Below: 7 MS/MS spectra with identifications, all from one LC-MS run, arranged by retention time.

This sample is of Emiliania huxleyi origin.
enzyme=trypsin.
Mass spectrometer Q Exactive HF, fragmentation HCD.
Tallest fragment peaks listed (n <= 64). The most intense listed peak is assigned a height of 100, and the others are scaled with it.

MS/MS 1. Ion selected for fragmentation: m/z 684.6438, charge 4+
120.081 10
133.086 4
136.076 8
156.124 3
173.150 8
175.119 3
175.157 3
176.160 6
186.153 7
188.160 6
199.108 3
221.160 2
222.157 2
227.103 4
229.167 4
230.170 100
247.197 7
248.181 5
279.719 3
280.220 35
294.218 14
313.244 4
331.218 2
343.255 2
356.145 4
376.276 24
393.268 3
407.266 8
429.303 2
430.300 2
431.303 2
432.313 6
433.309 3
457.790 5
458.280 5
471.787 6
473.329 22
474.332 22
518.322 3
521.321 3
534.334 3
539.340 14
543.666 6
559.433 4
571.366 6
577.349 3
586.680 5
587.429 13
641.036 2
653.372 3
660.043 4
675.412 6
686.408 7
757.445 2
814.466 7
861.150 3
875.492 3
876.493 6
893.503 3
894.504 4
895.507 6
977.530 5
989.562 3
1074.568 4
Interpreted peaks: {"230.170": "whole tag", "376.276": "y(1)", "539.340": "y(2)", "294.218": "b(1)^2", "587.429": "b(1)", "120.081": "Imm-F", "407.266": "b(3)^2", "136.076": "Imm-Y", "814.466": "y(5)", "686.408": "y(3)", "471.787": "b(4)^2", "543.666": "b(8)^3", "977.530": "y(6)", "586.680": "b(9)^3", "559.433": "a(1)", "1074.568": "y(14)^2", "356.145": "internal PEE", "660.043": "b(11)^3", "521.321": "b(5)^2", "989.562": "b(11)^2", "757.445": "y(4)", "641.036": "b(10)^3"}
Candidate: [TMT6plex]-K[TMT6plex]PEEVTK[TMT6plex]EEYGAFYK[TMT6plex] as its M+1 isotope
Estimated confidence: confident
Other possibilities: none found

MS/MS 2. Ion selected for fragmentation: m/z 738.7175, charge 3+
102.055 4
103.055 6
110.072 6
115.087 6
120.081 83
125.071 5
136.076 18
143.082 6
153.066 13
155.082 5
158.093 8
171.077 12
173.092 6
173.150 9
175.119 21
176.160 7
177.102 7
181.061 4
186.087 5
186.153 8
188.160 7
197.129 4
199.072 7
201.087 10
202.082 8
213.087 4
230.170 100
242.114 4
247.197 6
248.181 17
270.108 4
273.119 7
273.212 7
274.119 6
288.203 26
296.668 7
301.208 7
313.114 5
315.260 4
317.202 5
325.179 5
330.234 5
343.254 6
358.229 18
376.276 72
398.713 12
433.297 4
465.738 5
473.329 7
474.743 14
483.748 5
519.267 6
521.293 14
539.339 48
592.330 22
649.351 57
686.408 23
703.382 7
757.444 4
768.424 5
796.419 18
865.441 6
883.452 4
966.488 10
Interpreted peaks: {"230.170": "whole tag", "120.081": "Imm-F", "376.276": "y(1)", "649.351": "b(4)", "539.339": "y(2)", "686.408": "y(3)", "592.330": "b(3)", "136.076": "Imm-Y", "796.419": "b(5)", "358.229": "b(1)", "521.293": "b(2)", "201.087": "internal AE", "966.488": "b(7)-H2O", "202.082": "internal SN", "158.093": "internal NA-CO", "273.119": "internal SNA", "865.441": "b(6)-H2O", "115.087": "internal AA-CO", "173.092": "internal TA", "143.082": "internal AA", "330.234": "a(1)", "768.424": "a(5)", "186.087": "internal NA", "155.082": "internal TA-H2O", "757.444": "y(4)", "102.055": "Imm-E", "883.452": "b(6)"}
Candidate: [TMT6plex]-QYAGFSTAAESNAFYK[TMT6plex] as its M+1 isotope
Estimated confidence: confident
Other possibilities: none found

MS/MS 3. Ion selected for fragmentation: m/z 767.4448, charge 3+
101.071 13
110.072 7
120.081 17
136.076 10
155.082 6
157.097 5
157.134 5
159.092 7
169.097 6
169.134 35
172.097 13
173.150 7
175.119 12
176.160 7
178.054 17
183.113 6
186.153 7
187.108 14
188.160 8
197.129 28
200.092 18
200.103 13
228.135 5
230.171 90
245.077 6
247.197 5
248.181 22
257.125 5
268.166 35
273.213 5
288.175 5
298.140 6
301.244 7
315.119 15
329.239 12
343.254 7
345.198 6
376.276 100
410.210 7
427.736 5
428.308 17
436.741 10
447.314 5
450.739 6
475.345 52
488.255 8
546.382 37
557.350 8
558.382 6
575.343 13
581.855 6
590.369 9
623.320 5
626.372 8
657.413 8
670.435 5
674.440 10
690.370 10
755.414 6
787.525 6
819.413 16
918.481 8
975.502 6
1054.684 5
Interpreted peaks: {"376.276": "y(1)", "230.171": "whole tag", "475.345": "y(2)", "546.382": "y(3)", "268.166": "internal APV", "428.308": "b(2)", "819.413": "b(5)", "101.071": "Imm-Q", "575.343": "b(3)", "329.239": "b(1)", "674.440": "y(4)", "690.370": "b(4)", "918.481": "b(6)", "657.413": "y(4)-NH3", "626.372": "b(4)-CH4SO", "301.244": "a(1)", "755.414": "b(5)-CH4SO", "975.502": "b(7)", "787.525": "y(5)", "228.135": "internal VGA", "1054.684": "y(8)", "257.125": "internal GAQ"}
Candidate: [TMT6plex]-VVM[Oxidation]DEVGAQAPVALQAVK[TMT6plex] as its M+1 isotope
Estimated confidence: confident
Other possibilities: none found

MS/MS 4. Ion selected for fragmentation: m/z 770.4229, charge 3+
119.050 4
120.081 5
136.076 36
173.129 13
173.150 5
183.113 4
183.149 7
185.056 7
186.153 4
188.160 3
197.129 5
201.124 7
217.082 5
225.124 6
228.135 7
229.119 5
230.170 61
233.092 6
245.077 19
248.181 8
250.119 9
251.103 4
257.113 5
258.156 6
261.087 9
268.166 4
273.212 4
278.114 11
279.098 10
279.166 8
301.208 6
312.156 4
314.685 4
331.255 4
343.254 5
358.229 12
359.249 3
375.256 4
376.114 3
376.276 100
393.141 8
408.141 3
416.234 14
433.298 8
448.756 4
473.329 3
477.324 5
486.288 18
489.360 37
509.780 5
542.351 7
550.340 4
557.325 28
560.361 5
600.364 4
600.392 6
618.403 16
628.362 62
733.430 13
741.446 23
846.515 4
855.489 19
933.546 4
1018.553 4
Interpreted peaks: {"376.276": "y(1)", "628.362": "b(4)", "230.170": "whole tag", "489.360": "y(2)", "136.076": "Imm-Y", "557.325": "b(3)", "741.446": "b(5)", "855.489": "b(6)", "245.077": "internal DE", "486.288": "b(2)", "618.403": "y(3)", "733.430": "y(4)", "173.129": "internal LS-CO", "358.229": "b(1)", "278.114": "internal NY", "279.098": "internal YD", "250.119": "internal NY-CO", "393.141": "internal NYD", "201.124": "internal LS", "228.135": "internal IN", "600.392": "y(3)-H2O", "217.082": "internal DE-CO", "229.119": "internal LD", "933.546": "y(6)", "183.113": "internal LS-H2O", "600.364": "a(4)", "1018.553": "b(7)", "251.103": "internal YD-CO", "846.515": "y(5)", "359.249": "y(1)-NH3", "408.141": "internal YDE"}
Candidate: [TMT6plex]-QQAAINYDELSLDELK[TMT6plex] as its M+1 isotope
Estimated confidence: confident
Other possibilities: none found

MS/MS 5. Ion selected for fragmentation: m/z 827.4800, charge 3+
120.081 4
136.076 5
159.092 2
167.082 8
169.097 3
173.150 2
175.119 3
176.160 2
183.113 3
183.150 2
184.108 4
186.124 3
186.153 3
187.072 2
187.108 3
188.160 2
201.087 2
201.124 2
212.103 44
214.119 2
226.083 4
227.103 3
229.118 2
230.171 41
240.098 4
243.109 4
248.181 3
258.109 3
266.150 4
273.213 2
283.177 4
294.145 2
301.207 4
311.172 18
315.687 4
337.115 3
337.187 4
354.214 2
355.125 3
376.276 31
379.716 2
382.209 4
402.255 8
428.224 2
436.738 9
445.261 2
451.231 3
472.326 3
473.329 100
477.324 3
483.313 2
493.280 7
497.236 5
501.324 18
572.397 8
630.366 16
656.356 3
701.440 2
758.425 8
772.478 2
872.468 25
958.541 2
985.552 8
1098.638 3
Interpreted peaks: {"473.329": "y(2)", "212.103": "internal PN", "230.171": "whole tag", "376.276": "y(1)", "872.468": "b(6)", "311.172": "internal PNV", "501.324": "b(3)", "630.366": "b(4)", "402.255": "b(2)", "985.552": "b(7)", "572.397": "y(3)", "758.425": "b(5)", "497.236": "internal PNVAD", "382.209": "internal PNVA", "184.108": "internal PN-CO", "243.109": "internal QN", "301.207": "b(1)", "240.098": "internal EQ-H2O", "183.113": "internal TV-H2O", "1098.638": "b(8)", "186.124": "internal NV-CO", "258.109": "internal EQ", "214.119": "internal NV", "201.124": "internal TV", "229.118": "internal VE", "273.213": "a(1)", "201.087": "internal AE", "701.440": "y(4)", "187.072": "internal AD", "772.478": "y(5)", "483.313": "b(3)-H2O", "958.541": "y(7)"}
Candidate: [TMT6plex]-ATVEQNIILPNVADAEVPK[TMT6plex] as its M+1 isotope
Estimated confidence: confident
Other possibilities: none found

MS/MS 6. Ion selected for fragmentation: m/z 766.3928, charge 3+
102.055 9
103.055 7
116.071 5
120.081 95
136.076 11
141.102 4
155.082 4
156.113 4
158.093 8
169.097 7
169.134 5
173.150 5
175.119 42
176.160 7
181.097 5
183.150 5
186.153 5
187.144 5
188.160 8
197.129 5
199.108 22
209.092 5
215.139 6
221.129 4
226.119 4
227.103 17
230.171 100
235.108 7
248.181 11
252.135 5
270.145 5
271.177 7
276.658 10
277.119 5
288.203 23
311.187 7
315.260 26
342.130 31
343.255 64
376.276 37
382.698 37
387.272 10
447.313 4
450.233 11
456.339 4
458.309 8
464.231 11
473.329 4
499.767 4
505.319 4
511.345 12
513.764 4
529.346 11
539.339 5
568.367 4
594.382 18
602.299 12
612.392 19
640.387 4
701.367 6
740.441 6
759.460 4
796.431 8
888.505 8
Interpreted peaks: {"230.171": "whole tag", "120.081": "Imm-F", "343.255": "b(1)", "175.119": "y(1)", "342.130": "internal PED", "315.260": "a(1)", "288.203": "y(2)", "199.108": "internal EP-CO", "612.392": "b(4)", "594.382": "b(4)-H2O", "227.103": "internal EP", "511.345": "b(3)", "529.346": "y(5)", "387.272": "y(3)", "102.055": "Imm-E", "458.309": "y(4)", "158.093": "y(1)-NH3", "888.505": "b(6)", "271.177": "y(2)-NH3", "169.097": "internal PA", "740.441": "y(7)-CH4SO", "270.145": "internal PAT", "277.119": "internal FE", "209.092": "internal EP-H2O", "252.135": "internal PAT-H2O", "759.460": "b(5)", "141.102": "internal PA-CO"}
Candidate: [TMT6plex]-LPATFEPEDFDQM[Oxidation]AAVLR as its M+2 isotope
Estimated confidence: confident
Other possibilities: none found

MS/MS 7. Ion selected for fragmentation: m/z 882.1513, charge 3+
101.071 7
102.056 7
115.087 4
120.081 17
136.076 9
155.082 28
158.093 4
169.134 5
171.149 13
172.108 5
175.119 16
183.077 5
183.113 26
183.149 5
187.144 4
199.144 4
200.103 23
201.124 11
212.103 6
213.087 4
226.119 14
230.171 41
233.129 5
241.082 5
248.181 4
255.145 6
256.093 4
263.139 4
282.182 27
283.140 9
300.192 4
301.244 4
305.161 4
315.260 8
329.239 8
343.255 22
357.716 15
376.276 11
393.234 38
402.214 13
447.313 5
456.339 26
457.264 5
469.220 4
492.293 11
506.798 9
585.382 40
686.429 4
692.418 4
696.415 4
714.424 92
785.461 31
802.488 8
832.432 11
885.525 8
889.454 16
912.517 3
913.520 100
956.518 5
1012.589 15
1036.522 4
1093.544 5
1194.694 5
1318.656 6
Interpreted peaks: {"913.520": "b(6)", "714.424": "b(4)", "230.171": "whole tag", "585.382": "b(3)", "785.461": "b(5)", "155.082": "internal PG", "282.182": "internal VVT-H2O", "183.113": "internal VT-H2O", "456.339": "b(2)", "200.103": "internal AQ", "343.255": "b(1)", "120.081": "Imm-F", "175.119": "y(1)", "889.454": "y(9)", "1012.589": "b(7)", "226.119": "internal PGA", "171.149": "internal VV-CO", "492.293": "y(4)", "201.124": "internal VT", "832.432": "y(8)", "283.140": "internal PGAG", "315.260": "a(1)", "885.525": "a(6)", "102.056": "Imm-E", "101.071": "Imm-Q", "212.103": "internal GPG", "1318.656": "y(14)", "1194.694": "b(9)-H2O", "956.518": "y(20)-H2O^2", "172.108": "internal AQ-CO", "1093.544": "y(11)", "686.429": "a(4)", "696.415": "b(4)-H2O", "300.192": "internal VVT", "1036.522": "y(10)", "158.093": "y(1)-NH3", "199.144": "internal VV"}
Candidate: [TMT6plex]-ILEEAQVVTIPGAGFGPGGEGFLR as its M+1 isotope
Estimated confidence: confident
Other possibilities: none found